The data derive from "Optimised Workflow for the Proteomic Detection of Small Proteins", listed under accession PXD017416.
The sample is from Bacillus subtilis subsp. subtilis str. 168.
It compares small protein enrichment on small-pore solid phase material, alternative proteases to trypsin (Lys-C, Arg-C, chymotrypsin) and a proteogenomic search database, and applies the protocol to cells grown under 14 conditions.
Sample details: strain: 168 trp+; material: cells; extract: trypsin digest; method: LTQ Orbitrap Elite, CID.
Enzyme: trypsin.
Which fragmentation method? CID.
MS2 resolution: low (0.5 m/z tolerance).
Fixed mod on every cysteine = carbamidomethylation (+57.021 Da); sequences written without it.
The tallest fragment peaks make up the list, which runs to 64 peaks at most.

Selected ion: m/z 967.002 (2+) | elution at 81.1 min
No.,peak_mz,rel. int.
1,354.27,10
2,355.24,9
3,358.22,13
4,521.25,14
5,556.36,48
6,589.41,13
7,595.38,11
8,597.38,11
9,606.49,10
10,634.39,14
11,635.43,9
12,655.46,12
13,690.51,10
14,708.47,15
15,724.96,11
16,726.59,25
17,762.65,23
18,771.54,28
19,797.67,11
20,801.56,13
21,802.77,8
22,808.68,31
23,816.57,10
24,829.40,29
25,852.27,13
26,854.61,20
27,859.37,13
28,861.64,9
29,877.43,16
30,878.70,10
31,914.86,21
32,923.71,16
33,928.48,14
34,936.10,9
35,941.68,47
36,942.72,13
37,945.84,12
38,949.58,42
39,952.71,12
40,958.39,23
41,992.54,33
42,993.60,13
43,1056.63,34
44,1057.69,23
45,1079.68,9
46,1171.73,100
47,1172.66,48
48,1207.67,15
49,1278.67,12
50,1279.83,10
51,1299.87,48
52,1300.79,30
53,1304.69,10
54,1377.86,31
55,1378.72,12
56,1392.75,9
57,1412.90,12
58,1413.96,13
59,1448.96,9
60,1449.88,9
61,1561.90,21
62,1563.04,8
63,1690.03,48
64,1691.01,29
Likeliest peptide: LYDELKDDSGAAVALQPK
Posterior probability: 0.99
Also possible: none close
PTMs: none; Elemental formula: C85H137N21O30; Intensity explained: 75%; Backbone bonds with an ion: 15 of 17; Protein: Penicillin-binding protein 3 (pbpC, P42971); Protein positions: 343-360; Taxon: Bacillus subtilis; Observed mass: 1931.989 Da
Marked peaks: {"y_12": 1171.73, "y_13": 1299.87, "b_16": 1690.03, "y_12 isotope": 1172.66, "y_5": 556.36, "y_10": 941.68, "y_11": 1056.63, "b_8": 992.54, "b_13": 1377.86, "y_13 isotope": 1300.79, "y_16^2+": 829.40, "b_16 isotope": 1691.01, "y_15^2+": 771.54, "y_7": 726.59, "precursor-H2O^2+": 958.39, "y_11 isotope": 1057.69, "b_6": 762.65, "b_15": 1561.90, "y_9": 854.61, "y_10-H2O": 923.71, "b_7": 877.43, "y_7-H2O": 708.47, "b_11": 1207.67, "b_4": 521.25, "b_5": 634.39, "y_10 isotope": 942.72, "y_14 isotope": 1413.96, "b_7-H2O": 859.37, "b_8 isotope": 993.60, "b_12": 1278.67, "b_13 isotope": 1378.72, "y_6": 655.46, "y_14": 1412.90, "y_8": 797.67, "y_3-H2O": 354.27, "a_5": 606.49, "b_12 isotope": 1279.83, "b_9": 1079.68, "b_14": 1448.96, "b_14 isotope": 1449.88, "b_15 isotope": 1563.04}